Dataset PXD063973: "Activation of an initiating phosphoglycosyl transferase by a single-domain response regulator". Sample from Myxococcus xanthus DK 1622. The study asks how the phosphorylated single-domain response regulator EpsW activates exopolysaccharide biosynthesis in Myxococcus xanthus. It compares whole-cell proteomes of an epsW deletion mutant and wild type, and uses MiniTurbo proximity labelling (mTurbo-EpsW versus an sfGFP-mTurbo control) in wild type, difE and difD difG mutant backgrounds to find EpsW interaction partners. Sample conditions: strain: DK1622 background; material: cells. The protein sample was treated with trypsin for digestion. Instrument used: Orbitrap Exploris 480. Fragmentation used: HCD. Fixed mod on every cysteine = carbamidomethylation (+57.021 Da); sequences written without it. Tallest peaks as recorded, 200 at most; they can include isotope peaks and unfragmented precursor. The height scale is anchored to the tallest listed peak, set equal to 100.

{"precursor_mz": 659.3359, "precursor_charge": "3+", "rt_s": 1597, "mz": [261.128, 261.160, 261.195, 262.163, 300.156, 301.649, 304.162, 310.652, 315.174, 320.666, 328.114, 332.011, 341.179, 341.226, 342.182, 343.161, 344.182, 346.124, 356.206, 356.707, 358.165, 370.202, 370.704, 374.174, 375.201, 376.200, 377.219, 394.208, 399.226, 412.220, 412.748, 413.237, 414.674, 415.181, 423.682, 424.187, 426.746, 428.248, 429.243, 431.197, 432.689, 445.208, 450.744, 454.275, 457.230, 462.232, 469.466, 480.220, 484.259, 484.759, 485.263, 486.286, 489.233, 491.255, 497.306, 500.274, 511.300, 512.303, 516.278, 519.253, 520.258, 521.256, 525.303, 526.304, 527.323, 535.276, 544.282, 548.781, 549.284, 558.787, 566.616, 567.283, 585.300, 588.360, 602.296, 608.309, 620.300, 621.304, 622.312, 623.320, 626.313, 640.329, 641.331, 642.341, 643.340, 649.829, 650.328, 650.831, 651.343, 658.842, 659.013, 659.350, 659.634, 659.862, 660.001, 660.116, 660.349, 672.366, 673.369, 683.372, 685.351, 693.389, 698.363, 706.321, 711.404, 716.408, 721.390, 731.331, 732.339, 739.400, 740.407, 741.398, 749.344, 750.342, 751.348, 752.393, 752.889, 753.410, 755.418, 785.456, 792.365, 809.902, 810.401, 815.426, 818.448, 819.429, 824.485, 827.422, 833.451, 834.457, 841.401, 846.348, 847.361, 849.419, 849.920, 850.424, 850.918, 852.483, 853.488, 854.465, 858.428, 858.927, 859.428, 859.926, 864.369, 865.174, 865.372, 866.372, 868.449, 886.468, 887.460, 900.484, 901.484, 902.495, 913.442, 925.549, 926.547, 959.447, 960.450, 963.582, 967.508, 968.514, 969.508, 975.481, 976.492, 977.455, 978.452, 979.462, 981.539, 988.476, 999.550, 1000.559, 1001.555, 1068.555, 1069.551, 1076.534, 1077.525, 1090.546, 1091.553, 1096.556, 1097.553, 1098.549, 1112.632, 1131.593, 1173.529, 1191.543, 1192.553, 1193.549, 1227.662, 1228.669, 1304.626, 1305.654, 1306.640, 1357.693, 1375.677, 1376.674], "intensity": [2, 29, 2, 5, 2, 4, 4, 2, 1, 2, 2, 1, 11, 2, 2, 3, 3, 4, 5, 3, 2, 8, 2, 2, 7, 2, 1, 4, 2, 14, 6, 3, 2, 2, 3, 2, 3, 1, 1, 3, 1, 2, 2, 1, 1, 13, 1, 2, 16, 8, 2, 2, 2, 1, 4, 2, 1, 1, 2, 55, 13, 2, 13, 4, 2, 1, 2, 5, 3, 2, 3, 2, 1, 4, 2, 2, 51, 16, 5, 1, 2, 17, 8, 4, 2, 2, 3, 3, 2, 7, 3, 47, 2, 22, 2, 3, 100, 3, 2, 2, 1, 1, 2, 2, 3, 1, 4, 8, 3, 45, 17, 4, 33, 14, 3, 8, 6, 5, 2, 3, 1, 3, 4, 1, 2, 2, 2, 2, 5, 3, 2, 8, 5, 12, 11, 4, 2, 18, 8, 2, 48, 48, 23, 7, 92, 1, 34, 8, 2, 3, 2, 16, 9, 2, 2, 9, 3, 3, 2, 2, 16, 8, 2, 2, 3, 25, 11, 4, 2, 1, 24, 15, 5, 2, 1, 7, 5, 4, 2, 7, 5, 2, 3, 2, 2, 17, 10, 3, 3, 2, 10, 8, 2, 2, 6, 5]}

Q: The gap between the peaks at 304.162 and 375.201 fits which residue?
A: gap=71.039; residue=alanine (A); residue mass=71.037

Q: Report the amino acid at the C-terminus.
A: The residue is arginine (R).

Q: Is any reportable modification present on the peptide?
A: No, none.

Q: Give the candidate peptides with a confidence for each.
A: FLPDKAIDVIDETGSAER - confident, 99%

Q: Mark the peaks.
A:
y(8)	864.369
y(5)	519.253
y(6)	620.300
y(16)++	858.428
y(16)++ isotope	858.927
y(8) isotope	865.372
y(7)	749.344
b(2)	261.160
y(9)	977.455
b(9)	999.550
y(16)++ 2nd isotope	859.428
internal-PDKAID	640.329
y(11)	1191.543
y(6) isotope	621.304
b(8)	900.484
b(9) isotope	1000.559
y(7) isotope	750.342
internal-PDKA	412.220
y(5) isotope	520.258
internal-PDKAI	525.303
y(4)	462.232
y(16)-H2O++	849.419
y(9) isotope	978.452
y(16)-H2O++ isotope	849.920
y(11) isotope	1192.553
y(12)	1304.626
b(8) isotope	901.484
y(8)-H2O	846.348
y(7)-H2O	731.331
y(14)++	752.393
internal-PDKAID isotope	641.331
y(8) 2nd isotope	866.372
y(10)	1076.534
y(16)++ 3rd isotope	859.926
y(3)	375.201
y(13)	1375.677
y(14)++ isotope	752.889
b(2) isotope	262.163
y(13) isotope	1376.674
b(9) 2nd isotope	1001.555
y(6) 2nd isotope	622.312
internal-DET	346.124
y(2)	304.162
y(6)-H2O++	301.649
internal-PDKAI isotope	526.304
y(16)-H2O++ 2nd isotope	850.424
y(9) 2nd isotope	979.462
y(15)++ isotope	810.401
y(7)-H2O isotope	732.339
b(7)	785.456
b(10)	1112.632
y(7) 2nd isotope	751.348
y(11) 2nd isotope	1193.549
y(9)-H2O	959.447
y(8)-H2O++	423.682
y(15)++	809.902
b(11)	1227.662
b(6)	672.366
internal-DET-H2O	328.114
y(9)-H2O isotope	960.450
b(8) 2nd isotope	902.495
b(9)-H2O	981.539
internal-AIDV	399.226
y(9)++	489.233
b(9)++	500.274
y(11)-H2O	1173.529
internal-AID	300.156
y(4)-NH3	445.208
y(9)-H2O++	480.220
b(6) isotope	673.369
y(8)-H2O++ isotope	424.187
b(11) isotope	1228.669
y(6)-H2O	602.296
b(8)++	450.744
y(6)++	310.652
internal-DKAI	428.248
y(6) 3rd isotope	623.320
y(8)++	432.689
internal-VIDE	457.230

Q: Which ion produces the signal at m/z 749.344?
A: That's y(7) at m/z 749.344, in other words the last 7 residues (ETGSAER), charge 1+.

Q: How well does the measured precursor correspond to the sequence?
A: Theoretical m/z = 659.3372, thus error = -2.0 ppm.